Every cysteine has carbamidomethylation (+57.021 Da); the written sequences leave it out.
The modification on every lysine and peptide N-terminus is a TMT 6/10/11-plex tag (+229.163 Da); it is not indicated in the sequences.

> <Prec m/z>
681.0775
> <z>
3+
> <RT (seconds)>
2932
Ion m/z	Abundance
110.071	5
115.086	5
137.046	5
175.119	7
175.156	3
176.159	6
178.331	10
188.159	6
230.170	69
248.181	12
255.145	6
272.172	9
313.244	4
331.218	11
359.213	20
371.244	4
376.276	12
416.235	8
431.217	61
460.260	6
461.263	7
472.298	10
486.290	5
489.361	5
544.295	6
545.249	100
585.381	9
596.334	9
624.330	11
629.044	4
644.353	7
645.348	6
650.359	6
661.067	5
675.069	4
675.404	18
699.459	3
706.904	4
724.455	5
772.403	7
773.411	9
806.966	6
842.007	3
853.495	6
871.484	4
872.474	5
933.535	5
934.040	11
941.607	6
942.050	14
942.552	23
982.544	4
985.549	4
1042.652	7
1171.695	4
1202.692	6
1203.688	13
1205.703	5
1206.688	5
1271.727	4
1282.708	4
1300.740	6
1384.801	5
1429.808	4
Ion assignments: y1 at 175.119, tag ion at 230.170, y2-NH3 at 255.145, y2 at 272.172, a1 at 331.218, b1 at 359.213, b4^2 at 371.244, b2 at 472.298, b3 at 585.381, b10^2 at 650.359, prec-H2O^3 at 675.069, prec-NH3^3 at 675.404, b11^2 at 706.904, b4-NH3 at 724.455, y13^2 at 842.007, b5-NH3 at 853.495, y7 at 941.607, b6-NH3 at 982.544, y8 at 1042.652, y9 at 1171.695, y10 at 1300.740
Best hit: ELLREETGAALKPR
Match confidence: confident
Alternative assignments: none
Mods: only the fixed ones
Molecular formula: C84[13C]8H159N23[15N]2O26
Backbone bonds with an ion: 11 of 13
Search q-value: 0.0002
Source protein: Collagen alpha-1(XVIII) chain (COL18A1, P39060)
Position in protein: 675-688
Order taken from the database: G8-A10

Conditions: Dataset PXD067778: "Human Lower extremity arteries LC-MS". Organism of origin: Homo sapiens. Proteins were subjected to digestion with trypsin. Spectra were acquired by HCD fragmentation; the instrument was TripleTOF 5600.